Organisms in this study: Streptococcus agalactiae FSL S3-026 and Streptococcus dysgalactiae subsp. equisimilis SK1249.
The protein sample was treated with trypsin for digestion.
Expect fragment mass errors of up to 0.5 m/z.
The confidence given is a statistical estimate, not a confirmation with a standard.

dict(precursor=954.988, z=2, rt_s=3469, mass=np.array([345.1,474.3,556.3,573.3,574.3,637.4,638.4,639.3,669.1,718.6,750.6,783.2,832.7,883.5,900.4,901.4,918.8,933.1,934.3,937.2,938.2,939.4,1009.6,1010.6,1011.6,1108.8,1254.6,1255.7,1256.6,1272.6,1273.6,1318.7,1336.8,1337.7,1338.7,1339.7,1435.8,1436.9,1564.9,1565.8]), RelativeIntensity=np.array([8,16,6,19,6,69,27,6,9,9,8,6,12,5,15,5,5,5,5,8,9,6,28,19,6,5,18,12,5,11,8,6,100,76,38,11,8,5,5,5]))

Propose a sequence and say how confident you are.
  NMVEVPMVGTTIPHEVR: 99%

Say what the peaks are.
637.4 -> y5, 750.6 -> y6, 1009.6 -> y9, 1336.8 -> y12, 669.1 -> y12 2+, 1435.8 -> y13, 718.6 -> y13 2+, 1564.9 -> y14, 832.7 -> y15 2+, 345.1 -> b3, 474.3 -> b4, 573.3 -> b5, 900.4 -> b8, 1272.6 -> b12, 1318.7 -> y12-H2O, 556.3 -> b5-NH3, 883.5 -> b8-NH3, 1254.6 -> b12-H2O, 574.3 -> b5 isotope, 638.4 -> y5 isotope, 901.4 -> b8 isotope, 1010.6 -> y9 isotope, 1255.7 -> b12-H2O isotope, 1273.6 -> b12 isotope, 1337.7 -> y12 isotope, 1436.9 -> y13 isotope, 1565.8 -> y14 isotope